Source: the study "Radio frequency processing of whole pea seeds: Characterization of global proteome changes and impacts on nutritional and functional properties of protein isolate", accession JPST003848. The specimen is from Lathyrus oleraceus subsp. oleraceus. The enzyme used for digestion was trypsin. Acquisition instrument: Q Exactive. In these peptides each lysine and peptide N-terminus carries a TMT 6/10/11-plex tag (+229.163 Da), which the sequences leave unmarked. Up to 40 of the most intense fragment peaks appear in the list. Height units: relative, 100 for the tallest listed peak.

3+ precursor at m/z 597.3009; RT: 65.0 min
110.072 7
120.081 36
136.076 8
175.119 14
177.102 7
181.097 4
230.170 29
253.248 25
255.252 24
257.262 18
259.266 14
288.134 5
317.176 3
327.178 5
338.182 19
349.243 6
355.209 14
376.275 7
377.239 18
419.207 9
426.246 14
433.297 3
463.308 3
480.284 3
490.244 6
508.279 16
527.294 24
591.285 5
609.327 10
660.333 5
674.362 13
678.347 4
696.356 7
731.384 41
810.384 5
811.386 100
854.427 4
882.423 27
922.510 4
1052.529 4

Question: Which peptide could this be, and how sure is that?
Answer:
- FMTSDALGFTAPM(+15.99)R	99%

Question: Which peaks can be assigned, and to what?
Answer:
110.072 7 ?
120.081 36 F immonium
136.076 8 ?
175.119 14 y1
177.102 7 ?
181.097 4 ?
230.170 29 intact tag
253.248 25 ?
255.252 24 ?
257.262 18 ?
259.266 14 ?
288.134 5 ?
317.176 3 ?
327.178 5 ?
338.182 19 ?
349.243 6 a1
355.209 14 y3-CH4SO
376.275 7 ?
377.239 18 b1
419.207 9 y3
426.246 14 y4-CH4SO
433.297 3 ?
463.308 3 ?
480.284 3 a2
490.244 6 y4
508.279 16 b2
527.294 24 y5-CH4SO
591.285 5 ?
609.327 10 b3
660.333 5 ?
674.362 13 y6-CH4SO
678.347 4 b4-H2O
696.356 7 b4
731.384 41 y7-CH4SO
810.384 5 ?
811.386 100 b5
854.427 4 a6
882.423 27 b6
922.510 4 ?
1052.529 4 b8

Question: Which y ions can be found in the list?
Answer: y1, y3 and y4.